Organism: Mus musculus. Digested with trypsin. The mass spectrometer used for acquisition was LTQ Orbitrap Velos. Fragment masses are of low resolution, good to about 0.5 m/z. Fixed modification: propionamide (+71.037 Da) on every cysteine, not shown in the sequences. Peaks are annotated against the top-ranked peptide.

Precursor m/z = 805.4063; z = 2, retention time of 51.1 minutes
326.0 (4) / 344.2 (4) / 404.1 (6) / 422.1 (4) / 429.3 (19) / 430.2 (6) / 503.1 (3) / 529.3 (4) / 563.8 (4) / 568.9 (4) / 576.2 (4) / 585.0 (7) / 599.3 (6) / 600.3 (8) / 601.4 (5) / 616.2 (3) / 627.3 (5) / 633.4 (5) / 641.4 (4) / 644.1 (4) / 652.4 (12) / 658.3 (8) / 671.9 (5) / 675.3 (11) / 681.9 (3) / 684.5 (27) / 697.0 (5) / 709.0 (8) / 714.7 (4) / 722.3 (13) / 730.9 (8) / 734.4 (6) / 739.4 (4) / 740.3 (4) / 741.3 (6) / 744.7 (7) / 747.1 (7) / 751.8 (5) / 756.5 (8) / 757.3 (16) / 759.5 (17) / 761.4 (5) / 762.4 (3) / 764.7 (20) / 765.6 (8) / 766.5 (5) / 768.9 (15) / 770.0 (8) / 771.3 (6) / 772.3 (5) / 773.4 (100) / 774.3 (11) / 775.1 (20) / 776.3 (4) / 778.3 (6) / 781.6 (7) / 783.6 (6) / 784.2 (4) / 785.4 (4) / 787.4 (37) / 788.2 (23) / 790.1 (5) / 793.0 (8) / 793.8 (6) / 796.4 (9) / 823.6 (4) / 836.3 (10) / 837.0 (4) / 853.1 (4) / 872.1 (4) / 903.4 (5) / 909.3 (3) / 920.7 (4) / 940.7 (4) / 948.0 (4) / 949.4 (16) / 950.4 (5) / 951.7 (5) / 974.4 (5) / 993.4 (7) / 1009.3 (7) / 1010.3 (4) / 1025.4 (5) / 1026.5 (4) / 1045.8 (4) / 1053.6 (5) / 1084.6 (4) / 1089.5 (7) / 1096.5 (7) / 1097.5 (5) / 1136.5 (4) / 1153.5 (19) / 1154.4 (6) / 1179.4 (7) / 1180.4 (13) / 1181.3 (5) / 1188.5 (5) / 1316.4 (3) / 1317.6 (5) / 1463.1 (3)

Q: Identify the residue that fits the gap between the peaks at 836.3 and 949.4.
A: The observed gap, 113.1, agrees with the residue mass of leucine or isoleucine (L/I), 113.1.

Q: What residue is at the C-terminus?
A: The residue is lysine (K).

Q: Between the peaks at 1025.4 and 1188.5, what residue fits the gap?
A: A residue mass of 163.1, that of tyrosine (Y), matches the observed gap of 163.1.

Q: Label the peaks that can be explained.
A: 422.1 (y(3)); 722.3 (y(5)); 836.3 (y(6)); 949.4 (y(7)); 1096.5 (y(8)); 1153.5 (y(9)); 684.5 (y(11)²⁺); 344.2 (b(3)); 1025.4 (b(9)); 1188.5 (b(10)); 404.1 (y(3)-H2O); 1136.5 (y(9)-NH3); 675.3 (y(11)-H2O²⁺); 756.5 (b(7)-H2O); 429.3 (a(4)); 796.4 (precursor-H2O²⁺); 950.4 (y(7)+i); 1026.5 (b(9)+i); 1097.5 (y(8)+i); 1154.4 (y(9)+i)

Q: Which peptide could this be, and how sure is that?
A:
1. LETLGFLNHYQM(+15.99)K (prob. 0.99)